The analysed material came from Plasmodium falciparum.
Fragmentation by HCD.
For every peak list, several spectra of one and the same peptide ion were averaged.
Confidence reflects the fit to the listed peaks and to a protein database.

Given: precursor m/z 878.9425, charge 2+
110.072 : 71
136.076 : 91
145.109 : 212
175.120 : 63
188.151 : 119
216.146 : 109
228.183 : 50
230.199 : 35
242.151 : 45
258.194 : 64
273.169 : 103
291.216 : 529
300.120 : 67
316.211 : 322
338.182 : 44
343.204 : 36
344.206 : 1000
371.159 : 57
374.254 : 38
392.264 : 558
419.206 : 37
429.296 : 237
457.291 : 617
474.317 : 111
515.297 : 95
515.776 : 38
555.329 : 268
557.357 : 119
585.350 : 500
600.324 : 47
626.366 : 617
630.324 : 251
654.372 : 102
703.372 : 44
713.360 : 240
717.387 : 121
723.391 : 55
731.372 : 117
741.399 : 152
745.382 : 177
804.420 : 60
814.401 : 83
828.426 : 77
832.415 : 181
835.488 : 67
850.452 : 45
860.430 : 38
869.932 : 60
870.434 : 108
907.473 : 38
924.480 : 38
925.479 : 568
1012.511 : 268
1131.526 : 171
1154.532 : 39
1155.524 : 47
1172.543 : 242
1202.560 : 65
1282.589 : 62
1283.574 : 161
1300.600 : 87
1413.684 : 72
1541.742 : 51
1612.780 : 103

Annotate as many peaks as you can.
136.076  immonium Y
145.109  tag ion
188.151  a1
216.146  b1
242.151  LQ internal
273.169  b2
291.216  y1
300.120  PSD internal
316.211  a3
344.206  b3
371.159  PSDA internal
374.254  y2-H2O
392.264  y2
429.296  a4
457.291  b4
555.329  y3
557.357  a5
585.350  b5
626.366  y4
717.387  a6
741.399  y5
745.382  b6
804.420  a7
814.401  b7-H2O
828.426  y6
832.415  b7
870.434  precursor-NH3^2
907.473  y7-H2O
925.479  y7
1012.511  y8
1131.526  b10
1154.532  y9-H2O
1155.524  y9-NH3
1172.543  y9
1202.560  b11
1282.589  y10-H2O
1283.574  y10-NH3
1300.600  y10
1413.684  y11
1541.742  y13

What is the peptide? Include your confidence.
[+144.1021]-AGALQC[+57.0215]SPSDAYTK[+144.1021] (99%)

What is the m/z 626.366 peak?
m/z 626.366 is assigned as y4, that is, the last 4 residues (AYTK), charge 1+.

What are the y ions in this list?
y1, y2, y3, y4, y5, y6, y7, y8, y9, y10, y11 and y13.

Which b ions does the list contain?
b1, b2, b3, b4, b5, b6, b7, b10 and b11.